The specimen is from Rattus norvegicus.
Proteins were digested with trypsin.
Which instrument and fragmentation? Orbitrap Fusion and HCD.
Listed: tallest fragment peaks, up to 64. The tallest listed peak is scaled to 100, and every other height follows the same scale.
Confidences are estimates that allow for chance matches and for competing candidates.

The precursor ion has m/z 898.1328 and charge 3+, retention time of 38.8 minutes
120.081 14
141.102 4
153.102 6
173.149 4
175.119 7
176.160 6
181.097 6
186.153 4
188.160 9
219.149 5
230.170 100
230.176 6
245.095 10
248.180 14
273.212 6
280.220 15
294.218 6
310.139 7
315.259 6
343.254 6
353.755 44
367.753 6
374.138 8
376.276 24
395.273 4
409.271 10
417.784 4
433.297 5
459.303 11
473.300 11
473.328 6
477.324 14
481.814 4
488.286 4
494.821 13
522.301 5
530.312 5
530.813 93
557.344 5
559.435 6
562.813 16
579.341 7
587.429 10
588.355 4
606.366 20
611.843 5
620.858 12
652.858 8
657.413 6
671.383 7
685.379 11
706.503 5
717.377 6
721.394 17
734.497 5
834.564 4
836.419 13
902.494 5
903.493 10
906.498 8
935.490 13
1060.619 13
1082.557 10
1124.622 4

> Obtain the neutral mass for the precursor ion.
The expression (m/z − 1.00728) × 3 evaluates to 2691.377 Da.

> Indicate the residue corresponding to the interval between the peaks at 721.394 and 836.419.
A gap of 115.025 fits aspartate (D), residue mass 115.027.

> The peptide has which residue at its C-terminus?
It is lysine (K).

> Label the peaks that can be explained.
120.081 imm. F; 230.170 tag ion; 294.218 b1++; 367.753 b2++; 374.138 internal PM[+15.9949]E; 376.276 y1; 477.324 y2; 559.435 a1; 562.813 b5++; 587.429 b1; 588.355 y3-H2O; 606.366 y3; 706.503 a2; 721.394 y4; 734.497 b2; 836.419 y5; 935.490 y6; 1060.619 b5-CH4SO; 1082.557 y7; 1124.622 b5

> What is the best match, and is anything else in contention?
[+229.1629]-K[+229.1629]FM[+15.9949]QDPM[+15.9949]EIFVDDETK[+229.1629]
Probability: 99%
Alternatives: none in contention

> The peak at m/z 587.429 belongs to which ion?
Assignment for m/z 587.429: b1, i.e. the first residue (K), charge 1+.